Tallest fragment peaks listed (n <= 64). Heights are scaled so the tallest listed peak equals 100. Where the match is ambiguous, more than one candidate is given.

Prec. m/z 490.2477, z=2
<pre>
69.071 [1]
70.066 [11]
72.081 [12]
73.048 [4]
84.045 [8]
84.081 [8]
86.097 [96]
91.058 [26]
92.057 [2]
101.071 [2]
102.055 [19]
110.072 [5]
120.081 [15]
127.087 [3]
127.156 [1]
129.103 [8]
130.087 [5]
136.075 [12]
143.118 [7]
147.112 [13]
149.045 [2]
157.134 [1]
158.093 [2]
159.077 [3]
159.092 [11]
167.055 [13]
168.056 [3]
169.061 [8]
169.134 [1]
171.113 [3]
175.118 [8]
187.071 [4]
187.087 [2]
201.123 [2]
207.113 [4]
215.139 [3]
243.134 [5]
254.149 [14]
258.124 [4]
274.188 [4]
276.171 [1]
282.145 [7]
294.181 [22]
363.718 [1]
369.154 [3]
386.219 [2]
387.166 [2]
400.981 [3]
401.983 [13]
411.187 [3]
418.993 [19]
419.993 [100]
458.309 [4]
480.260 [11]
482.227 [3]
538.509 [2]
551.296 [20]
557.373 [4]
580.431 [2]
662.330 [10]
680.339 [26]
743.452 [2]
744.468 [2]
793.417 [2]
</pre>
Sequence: EGIEAWFK
ID confidence: 99%
Alternatives: -
Monoisotopic mass: 978.4811 Da; Error: -0.2 ppm; Bond coverage: 6 of 7; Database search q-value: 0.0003; Source protein: Isoleucine--tRNA ligase (ileS, Q9HVM4); Position in protein: 506-513; Organism: Pseudomonas aeruginosa; Precursor neutral mass: 978.481 Da
Peak annotations:
<pre>
69.071 [1] (?)
70.066 [11] (?)
72.081 [12] (?)
73.048 [4] (?)
84.045 [8] (imm. E-H2O)
84.081 [8] (imm. K-NH3)
86.097 [96] (imm. L/I)
91.058 [26] (?)
92.057 [2] (?)
101.071 [2] (?)
102.055 [19] (a1+)
110.072 [5] (?)
120.081 [15] (imm. F)
127.087 [3] (?)
127.156 [1] (?)
129.103 [8] (y1-H2O+)
130.087 [5] (y1-NH3+)
136.075 [12] (?)
143.118 [7] (GI-CO internal)
147.112 [13] (y1+)
149.045 [2] (?)
157.134 [1] (?)
158.093 [2] (?)
159.077 [3] (a2+)
159.092 [11] (imm. W)
167.055 [13] (?)
168.056 [3] (?)
169.061 [8] (b2-H2O+)
169.134 [1] (?)
171.113 [3] (GI internal)
175.118 [8] (?)
187.071 [4] (b2+)
187.087 [2] (?)
201.123 [2] (?)
207.113 [4] (?)
215.139 [3] (IE-CO internal)
243.134 [5] (IE internal)
254.149 [14] (?)
258.124 [4] (AW internal)
274.188 [4] (?)
276.171 [1] (y2-H2O+)
282.145 [7] (b3-H2O+)
294.181 [22] (y2+)
363.718 [1] (?)
369.154 [3] (EAW-H2O internal)
386.219 [2] (?)
387.166 [2] (EAW internal)
400.981 [3] (?)
401.983 [13] (?)
411.187 [3] (b4-H2O+)
418.993 [19] (?)
419.993 [100] (?)
458.309 [4] (?)
480.260 [11] (y3+)
482.227 [3] (b5-H2O+)
538.509 [2] (?)
551.296 [20] (y4+)
557.373 [4] (?)
580.431 [2] (?)
662.330 [10] (y5-H2O+)
680.339 [26] (y5+)
743.452 [2] (?)
744.468 [2] (?)
793.417 [2] (y6+)
</pre>

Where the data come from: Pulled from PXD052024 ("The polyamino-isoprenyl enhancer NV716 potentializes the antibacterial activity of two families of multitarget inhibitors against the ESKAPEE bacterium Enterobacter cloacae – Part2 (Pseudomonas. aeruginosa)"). The biological material was derived from Pseudomonas aeruginosa BWHPSA046. The sample: strain: PAO1; material: total cell lysate; extract: streptavidin enrichment of desthiobiotin-clicked proteins. Enzyme used for proteolysis: trypsin. Spectra were acquired on Q Exactive Plus. Where isotope peaks gave a fragment's charge, it was converted to its singly charged m/z.